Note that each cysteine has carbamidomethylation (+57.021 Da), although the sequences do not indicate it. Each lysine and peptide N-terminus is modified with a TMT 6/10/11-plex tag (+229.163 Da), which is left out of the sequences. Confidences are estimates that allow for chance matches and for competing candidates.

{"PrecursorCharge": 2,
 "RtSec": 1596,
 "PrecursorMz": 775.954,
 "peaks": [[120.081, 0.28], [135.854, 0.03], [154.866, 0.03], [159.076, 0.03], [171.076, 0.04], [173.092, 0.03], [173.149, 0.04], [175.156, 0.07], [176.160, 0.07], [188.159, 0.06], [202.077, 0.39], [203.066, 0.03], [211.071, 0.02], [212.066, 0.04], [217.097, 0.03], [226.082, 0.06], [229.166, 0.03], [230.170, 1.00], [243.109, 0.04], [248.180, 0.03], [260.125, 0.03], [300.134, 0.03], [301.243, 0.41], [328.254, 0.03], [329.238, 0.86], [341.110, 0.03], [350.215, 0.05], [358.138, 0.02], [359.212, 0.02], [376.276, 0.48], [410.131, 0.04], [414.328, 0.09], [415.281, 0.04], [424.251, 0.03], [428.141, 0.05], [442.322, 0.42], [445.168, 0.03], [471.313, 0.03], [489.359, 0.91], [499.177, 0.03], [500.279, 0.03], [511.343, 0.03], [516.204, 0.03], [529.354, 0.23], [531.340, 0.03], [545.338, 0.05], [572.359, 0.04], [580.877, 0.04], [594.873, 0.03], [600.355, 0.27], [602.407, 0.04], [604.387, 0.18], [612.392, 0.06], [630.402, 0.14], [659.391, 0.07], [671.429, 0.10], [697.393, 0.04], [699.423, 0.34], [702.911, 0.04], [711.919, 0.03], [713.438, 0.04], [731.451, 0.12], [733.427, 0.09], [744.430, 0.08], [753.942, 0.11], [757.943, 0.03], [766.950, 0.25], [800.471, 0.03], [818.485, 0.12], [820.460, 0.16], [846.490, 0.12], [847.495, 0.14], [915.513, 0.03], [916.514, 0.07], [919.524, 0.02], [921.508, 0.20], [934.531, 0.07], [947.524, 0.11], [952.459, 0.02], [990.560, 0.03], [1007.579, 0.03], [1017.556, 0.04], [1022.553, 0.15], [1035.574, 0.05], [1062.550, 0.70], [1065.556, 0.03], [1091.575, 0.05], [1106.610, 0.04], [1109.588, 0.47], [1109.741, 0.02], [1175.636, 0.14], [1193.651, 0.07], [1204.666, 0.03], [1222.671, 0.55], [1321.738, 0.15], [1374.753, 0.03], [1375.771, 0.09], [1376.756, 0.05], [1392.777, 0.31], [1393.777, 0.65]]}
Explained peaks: whole tag (230.170), a1 (301.243), b1 (329.238), y1 (376.276), a2 (414.328), b2 (442.322), y2 (489.359), b3-18 (511.343), b3 (529.354), a4 (602.407), y3 (604.387), b4-18 (612.392), b4 (630.402), b5-18 (713.438), b5 (731.451), y4 (733.427), parent-18^2 (766.950), b6-18 (800.471), b6 (818.485), y5 (820.460), a7 (919.524), y6 (921.508), b7 (947.524), y7 (1022.553), b8 (1062.550), y8-18 (1091.575), y8 (1109.588), b9 (1175.636), y9-18 (1204.666), y9 (1222.671)
Proposed peptides:
1. VISTTSEDIK: confident
Modifications: only the fixed ones
Monoisotopic mass: 1549.8969 Da
Explained intensity: 61%
Bonds covered: 9 of 9
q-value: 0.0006
Source protein: Type VI secretion system transmembrane protein TssO (EU348_11670, A0A411DN75)
Observed mass: 1549.893 Da

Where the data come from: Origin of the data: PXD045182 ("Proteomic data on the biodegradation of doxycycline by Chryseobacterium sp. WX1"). Sample: Chryseobacterium sp. P567. Experimental condition: strain: WX1; material: cells; time: 24 h; medium: doxycycline degradation medium. Digested with trypsin. Note that the data were acquired on Orbitrap Exploris 480 with HCD fragmentation.